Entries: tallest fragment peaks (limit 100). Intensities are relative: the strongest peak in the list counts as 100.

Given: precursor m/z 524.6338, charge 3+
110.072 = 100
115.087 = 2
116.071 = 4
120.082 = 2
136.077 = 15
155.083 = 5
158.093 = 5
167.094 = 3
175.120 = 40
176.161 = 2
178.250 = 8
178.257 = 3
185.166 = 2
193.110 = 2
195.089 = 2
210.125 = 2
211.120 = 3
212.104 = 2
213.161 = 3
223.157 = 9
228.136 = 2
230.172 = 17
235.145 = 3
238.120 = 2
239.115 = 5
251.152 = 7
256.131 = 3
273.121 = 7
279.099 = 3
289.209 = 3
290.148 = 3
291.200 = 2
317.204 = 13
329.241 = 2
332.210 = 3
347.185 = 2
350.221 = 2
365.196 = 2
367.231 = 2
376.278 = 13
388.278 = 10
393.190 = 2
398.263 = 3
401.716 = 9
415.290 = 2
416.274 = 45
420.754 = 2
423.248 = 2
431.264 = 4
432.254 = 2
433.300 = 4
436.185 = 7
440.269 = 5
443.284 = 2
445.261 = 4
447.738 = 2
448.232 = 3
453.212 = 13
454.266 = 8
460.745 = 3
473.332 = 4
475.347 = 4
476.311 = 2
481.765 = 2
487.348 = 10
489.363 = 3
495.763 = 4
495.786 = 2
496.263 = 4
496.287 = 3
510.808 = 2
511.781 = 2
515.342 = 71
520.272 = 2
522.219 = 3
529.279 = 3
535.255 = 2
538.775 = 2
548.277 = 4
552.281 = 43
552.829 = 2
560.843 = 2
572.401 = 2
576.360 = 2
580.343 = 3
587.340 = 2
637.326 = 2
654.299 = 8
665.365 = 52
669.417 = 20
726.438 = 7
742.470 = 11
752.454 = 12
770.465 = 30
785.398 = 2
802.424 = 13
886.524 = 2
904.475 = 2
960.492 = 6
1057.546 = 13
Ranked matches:
#1 (tmt)-SVVPGTHLVYDR | 99%
PTMs: a TMT 6/10/11-plex tag on the N-terminus
Molecular formula: C68[13C]4H115N18[15N]O20
Precursor error: +8.0 ppm
Intensity explained: 79%
Backbone bonds with an ion: 11 of 11
Protein match: Nitrilase/cyanide hydratase and apolipoprotein N-acyltransferase (Dhaf_1800, B8FQF6)
Position in protein: 500-511
Measured neutral mass: 1570.880 Da
Residues the ladder does not order: none
Fragment annotation: 175.120 [y1], 290.148 [y2], 453.212 [y3], 552.281 [y4], 665.365 [y5], 802.424 [y6], 401.716 [y6++], 960.492 [y8], 1057.546 [y9], 529.279 [y9++], 317.204 [b1], 416.274 [b2], 515.342 [b3], 669.417 [b5], 770.465 [b6], 454.266 [b7++], 510.808 [b8++], 158.093 [y1-NH3], 273.121 [y2-NH3], 436.185 [y3-NH3], 535.255 [y4-NH3], 785.398 [y6-NH3], 520.272 [y9-H2O++], 398.263 [b2-H2O], 752.454 [b6-H2O], 445.261 [b7-H2O++], 289.209 [a1], 388.278 [a2], 487.348 [a3], 742.470 [a6], 155.083 [int PG], 185.166 [int LV-CO], 211.120 [int TH-CO], 213.161 [int LV], 223.157 [int HL-CO], 238.120 [int PGT-H2O], 239.115 [int TH], 251.152 [int HL], 256.131 [int PGT], 279.099 [int YD], 350.221 [int HLV], 393.190 [int PGTH], 110.072 [imm H], 136.077 [imm Y], 230.172 [intact tag]

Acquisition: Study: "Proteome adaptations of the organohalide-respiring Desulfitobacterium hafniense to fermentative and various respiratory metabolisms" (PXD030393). The sample originates from Desulfitobacterium hafniense DCB-2. Sample details: strain: DCB-2; material: cells; extract: OFF-Gel peptide fraction; fraction: 09. Proteolytic enzyme: trypsin. MS2 spectra: HCD, acquired on Orbitrap Fusion Lumos.